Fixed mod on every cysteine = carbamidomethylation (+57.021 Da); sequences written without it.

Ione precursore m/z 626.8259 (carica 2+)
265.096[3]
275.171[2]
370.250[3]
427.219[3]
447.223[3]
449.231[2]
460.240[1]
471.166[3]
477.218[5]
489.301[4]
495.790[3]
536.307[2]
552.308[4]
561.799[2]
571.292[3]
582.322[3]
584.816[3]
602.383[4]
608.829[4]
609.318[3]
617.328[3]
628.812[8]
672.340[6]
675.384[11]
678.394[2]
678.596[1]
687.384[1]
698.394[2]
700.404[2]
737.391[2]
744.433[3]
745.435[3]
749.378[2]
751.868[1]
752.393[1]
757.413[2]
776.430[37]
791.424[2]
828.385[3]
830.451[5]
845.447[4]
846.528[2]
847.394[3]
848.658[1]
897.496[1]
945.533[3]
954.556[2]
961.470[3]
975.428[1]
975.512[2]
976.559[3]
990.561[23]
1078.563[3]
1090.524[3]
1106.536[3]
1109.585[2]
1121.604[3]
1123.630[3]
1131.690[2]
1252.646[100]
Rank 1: MMK(hib)TWTLQK, 0.90
PTMs: hydroxyisobutyrylation on K3
Share of listed intensity explained: 62%
Bond coverage: 7 of 8
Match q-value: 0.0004
Species: Mus musculus
Peak annotations:
y2 275.17
int(MK(hib)T) 447.22
a3 449.23
b3 477.22
y4 489.30
y7++ 495.79
y8-H2O++ 552.31
y5 675.38
y6 776.43
b6-H2O 847.39
y7 990.56
b8 1106.54
y8 1121.60
prec 1252.65

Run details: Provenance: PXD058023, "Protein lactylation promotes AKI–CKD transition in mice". Organism(s): Mus musculus. Sample conditions: material: kidney. Enzyme: trypsin. Instrument | timsTOF Pro. The peak lists were processed by MaxQuant, which moves fragments of known charge to their 1+ m/z.